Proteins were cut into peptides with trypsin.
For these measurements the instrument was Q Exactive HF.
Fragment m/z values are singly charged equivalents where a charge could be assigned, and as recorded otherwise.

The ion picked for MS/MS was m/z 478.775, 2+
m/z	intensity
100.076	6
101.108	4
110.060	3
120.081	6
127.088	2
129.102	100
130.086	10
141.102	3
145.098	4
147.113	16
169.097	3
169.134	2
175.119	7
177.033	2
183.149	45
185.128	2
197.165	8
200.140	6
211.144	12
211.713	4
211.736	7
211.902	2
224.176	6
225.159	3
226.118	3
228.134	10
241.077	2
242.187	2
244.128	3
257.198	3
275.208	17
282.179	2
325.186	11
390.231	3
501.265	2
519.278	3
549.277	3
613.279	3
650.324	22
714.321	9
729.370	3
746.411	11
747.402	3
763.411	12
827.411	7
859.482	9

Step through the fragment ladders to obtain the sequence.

Precursor m/z 478.775, charge 2+, neutral mass 955.535 Da.

The y-ion series, read from the C-terminus, with a start of 19.018 (water plus a proton):
y1 147.113: +128.095 = K
y2 275.208: +128.095 = K
y3 390.231: +115.023 = D
y4 519.278: +129.047 = E
y6 746.411: +227.133 = maybe A + R, or L/I + N, or Q + V; order not shown
y7 859.482: +113.071 = L/I
Delta (MH+ - last y): 97.06 = P

From the N-terminus, the b series, with one proton (1.007) as its origin:
b2 211.144: +210.137 = maybe L/I + P; order not shown
b3 325.186: +114.042 = N

The complement of y 519.278 lies 113.09 from b 325.186: L/I

The spectrum is assigned to PLNIEDKK, calculated mass 955.534 Da. These steps cannot tell L from I.

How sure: 99%
Annotation: 101.108 imm(K), 129.102 y1-18, 130.086 y1-17, 147.113 y1, 183.149 a2, 211.144 b2, 257.198 y2-18, 275.208 y2, 325.186 b3, 390.231 y3, 501.265 y4-18, 519.278 y4, 729.370 y6-17, 746.411 y6, 859.482 y7